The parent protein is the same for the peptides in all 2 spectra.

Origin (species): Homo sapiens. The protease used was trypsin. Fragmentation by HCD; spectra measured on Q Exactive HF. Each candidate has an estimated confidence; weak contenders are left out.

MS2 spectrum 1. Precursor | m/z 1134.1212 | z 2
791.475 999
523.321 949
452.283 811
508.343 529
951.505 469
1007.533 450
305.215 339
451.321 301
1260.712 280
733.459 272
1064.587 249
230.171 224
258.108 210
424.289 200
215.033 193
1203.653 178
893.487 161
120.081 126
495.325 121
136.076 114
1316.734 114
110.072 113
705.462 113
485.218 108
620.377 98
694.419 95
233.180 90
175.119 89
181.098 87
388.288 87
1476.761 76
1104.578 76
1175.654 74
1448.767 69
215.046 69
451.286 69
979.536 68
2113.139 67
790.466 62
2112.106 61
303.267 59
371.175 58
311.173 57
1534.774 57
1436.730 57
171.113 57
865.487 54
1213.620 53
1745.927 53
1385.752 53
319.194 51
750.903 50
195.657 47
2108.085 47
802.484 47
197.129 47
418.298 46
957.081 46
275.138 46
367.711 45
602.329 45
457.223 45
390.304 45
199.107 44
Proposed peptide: (tmtpro)-FAPIC(cam)NPVLC(cam)PWGK(tmtpro), 99%
Peak annotations: y1 = 451.321 | y2 = 508.343 | y3 = 694.419 | y4 = 791.475 | y5 = 951.505 | y6 = 1064.587 | y8 = 1260.712 | y10 = 1534.774 | b1 = 452.283 | b2 = 523.321 | b3 = 620.377 | b4 = 733.459 | b5 = 893.487 | b6 = 1007.533 | b7 = 1104.578 | b8 = 1203.653 | b9 = 1316.734 | b10 = 1476.761 | a1 = 424.289 | a2 = 495.325 | a4 = 705.462 | a6 = 979.536 | a8 = 1175.654 | a10 = 1448.767 | PV internal = 197.129 | NPV internal = 311.173 | PIC(cam) internal = 371.175 | PIC(cam)N internal = 485.218 | Imm-F = 120.081 | tag ion = 305.215

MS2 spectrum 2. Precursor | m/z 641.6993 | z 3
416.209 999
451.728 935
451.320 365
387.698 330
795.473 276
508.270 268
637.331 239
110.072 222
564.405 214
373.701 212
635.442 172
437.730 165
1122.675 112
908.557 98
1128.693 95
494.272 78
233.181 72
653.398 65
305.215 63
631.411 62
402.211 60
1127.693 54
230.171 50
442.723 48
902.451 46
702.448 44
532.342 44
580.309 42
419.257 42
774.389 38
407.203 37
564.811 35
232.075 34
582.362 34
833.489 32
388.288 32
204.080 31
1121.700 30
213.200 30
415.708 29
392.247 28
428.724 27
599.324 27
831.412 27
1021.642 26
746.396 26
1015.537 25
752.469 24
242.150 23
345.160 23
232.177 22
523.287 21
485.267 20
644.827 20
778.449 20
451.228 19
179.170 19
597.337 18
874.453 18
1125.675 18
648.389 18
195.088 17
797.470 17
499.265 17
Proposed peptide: (tmtpro)-SMGGHGALIC(cam)ALK(tmtpro), 99%
Peak annotations: y1 = 451.320 | y2 = 564.405 | y3 = 635.442 | y4 = 795.473 | y5 = 908.557 | y6 = 1021.642 | b1 = 392.247 | b2 = 523.287 | b3 = 580.309 | b4 = 637.331 | b5 = 774.389 | b5²⁺ = 387.698 | b6 = 831.412 | b6²⁺ = 416.209 | b7 = 902.451 | b7²⁺ = 451.728 | b8 = 1015.537 | b8²⁺ = 508.270 | b9²⁺ = 564.811 | b10²⁺ = 644.827 | y4-NH3 = 778.449 | b6-H2O²⁺ = 407.203 | b7-H2O²⁺ = 442.723 | b8-H2O²⁺ = 499.265 | a5 = 746.396 | a7 = 874.453 | GH internal = 195.088 | C(cam)A-CO internal = 204.080 | C(cam)A internal = 232.075 | GAL internal = 242.150 | IC(cam)A internal = 345.160 | Imm-H = 110.072 | tag ion = 305.215

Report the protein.
S-formylglutathione hydrolase (ESD, P10768).

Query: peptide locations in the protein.
SMGGHGALICALK (149-161), FAPICNPVLCPWGK (172-185).

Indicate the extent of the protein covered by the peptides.
27 of 282 residues, which is 10%.